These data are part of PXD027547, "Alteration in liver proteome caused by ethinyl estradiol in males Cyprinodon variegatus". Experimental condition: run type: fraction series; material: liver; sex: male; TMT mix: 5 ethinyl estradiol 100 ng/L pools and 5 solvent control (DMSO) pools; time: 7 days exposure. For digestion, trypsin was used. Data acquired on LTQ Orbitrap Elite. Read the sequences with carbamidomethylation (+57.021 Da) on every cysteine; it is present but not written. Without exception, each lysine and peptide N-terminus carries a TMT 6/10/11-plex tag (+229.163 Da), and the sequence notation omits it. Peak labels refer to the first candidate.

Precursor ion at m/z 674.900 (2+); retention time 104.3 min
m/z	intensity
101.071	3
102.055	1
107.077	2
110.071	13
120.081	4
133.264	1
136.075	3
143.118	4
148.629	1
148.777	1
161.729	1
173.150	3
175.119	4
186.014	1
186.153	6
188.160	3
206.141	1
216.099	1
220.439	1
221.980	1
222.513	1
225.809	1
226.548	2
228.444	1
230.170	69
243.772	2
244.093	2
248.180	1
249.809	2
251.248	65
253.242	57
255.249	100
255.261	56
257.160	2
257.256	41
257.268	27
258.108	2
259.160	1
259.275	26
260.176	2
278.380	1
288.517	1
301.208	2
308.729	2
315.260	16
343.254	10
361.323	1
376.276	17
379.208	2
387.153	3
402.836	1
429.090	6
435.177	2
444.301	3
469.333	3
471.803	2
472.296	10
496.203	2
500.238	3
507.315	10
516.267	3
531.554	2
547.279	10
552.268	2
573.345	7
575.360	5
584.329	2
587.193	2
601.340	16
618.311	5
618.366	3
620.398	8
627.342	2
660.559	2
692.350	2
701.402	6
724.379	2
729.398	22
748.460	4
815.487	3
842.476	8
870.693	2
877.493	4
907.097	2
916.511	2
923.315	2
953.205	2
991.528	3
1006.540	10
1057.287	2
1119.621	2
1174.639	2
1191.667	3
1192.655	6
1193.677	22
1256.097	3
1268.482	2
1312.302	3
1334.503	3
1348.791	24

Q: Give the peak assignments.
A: y1 +K 376.276, y2 +M 507.315, y3 +L 620.398, y4 +Q 748.460, y5 +E 877.493, y6 +E 1006.540, b1 +I 343.254, b2 +E 472.296, b3 +E 601.340, b4 +Q 729.398, b5 +L 842.476, a1 315.260, a2 444.301, a3 573.345, a4 701.402, precursor 1348.791, imm Q 101.071, imm E 102.055, tag ion 230.170

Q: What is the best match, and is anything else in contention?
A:
1. IEEQLMK (prob. 0.99)

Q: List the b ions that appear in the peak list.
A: b1, b2, b3, b4 and b5.